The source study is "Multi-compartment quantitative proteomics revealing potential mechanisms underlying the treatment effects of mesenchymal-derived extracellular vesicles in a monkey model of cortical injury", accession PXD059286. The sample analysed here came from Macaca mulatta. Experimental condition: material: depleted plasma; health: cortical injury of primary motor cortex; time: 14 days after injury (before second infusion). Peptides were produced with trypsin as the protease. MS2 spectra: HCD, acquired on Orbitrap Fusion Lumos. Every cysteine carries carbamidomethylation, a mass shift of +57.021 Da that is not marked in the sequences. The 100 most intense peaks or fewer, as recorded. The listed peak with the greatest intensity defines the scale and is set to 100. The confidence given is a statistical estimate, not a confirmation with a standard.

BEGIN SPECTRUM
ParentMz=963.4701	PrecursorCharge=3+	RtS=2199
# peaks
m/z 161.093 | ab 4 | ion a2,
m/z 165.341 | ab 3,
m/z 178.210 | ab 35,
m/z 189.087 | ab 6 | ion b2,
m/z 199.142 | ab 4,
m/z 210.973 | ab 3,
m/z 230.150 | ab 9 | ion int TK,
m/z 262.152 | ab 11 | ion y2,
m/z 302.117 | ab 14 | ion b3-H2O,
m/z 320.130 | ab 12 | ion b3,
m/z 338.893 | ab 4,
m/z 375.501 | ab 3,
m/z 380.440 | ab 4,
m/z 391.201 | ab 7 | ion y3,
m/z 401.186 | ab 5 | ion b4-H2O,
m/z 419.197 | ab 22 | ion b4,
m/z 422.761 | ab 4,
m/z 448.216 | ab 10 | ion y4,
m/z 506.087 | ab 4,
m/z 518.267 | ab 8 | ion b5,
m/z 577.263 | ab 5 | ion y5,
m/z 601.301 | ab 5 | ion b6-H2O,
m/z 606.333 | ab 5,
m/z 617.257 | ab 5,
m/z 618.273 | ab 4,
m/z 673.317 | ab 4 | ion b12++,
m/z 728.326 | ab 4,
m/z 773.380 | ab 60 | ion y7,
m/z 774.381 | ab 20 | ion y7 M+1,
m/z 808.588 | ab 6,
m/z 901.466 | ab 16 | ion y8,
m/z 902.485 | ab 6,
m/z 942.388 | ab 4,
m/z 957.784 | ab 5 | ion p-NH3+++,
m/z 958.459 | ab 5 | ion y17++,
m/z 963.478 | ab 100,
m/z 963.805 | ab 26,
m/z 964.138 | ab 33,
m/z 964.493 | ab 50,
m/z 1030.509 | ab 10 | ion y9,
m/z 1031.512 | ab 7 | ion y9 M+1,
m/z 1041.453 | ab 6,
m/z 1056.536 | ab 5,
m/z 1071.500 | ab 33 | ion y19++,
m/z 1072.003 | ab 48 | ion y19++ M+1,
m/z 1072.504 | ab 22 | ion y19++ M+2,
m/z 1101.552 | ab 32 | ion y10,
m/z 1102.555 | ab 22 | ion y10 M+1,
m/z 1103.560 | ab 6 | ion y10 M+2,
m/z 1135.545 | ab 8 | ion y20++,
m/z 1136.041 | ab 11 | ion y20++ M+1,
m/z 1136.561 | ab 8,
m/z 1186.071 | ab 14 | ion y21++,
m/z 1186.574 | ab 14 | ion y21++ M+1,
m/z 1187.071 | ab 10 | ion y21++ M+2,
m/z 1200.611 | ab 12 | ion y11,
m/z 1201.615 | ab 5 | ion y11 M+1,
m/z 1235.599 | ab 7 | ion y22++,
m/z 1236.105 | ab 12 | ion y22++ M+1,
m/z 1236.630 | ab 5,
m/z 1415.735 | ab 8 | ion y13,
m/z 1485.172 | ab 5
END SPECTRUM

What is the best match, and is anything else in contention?
* TSMVVTKPEDQEQSQVAEKPVEGESR (99%)

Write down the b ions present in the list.
b2, b3, b4, b5 and b12.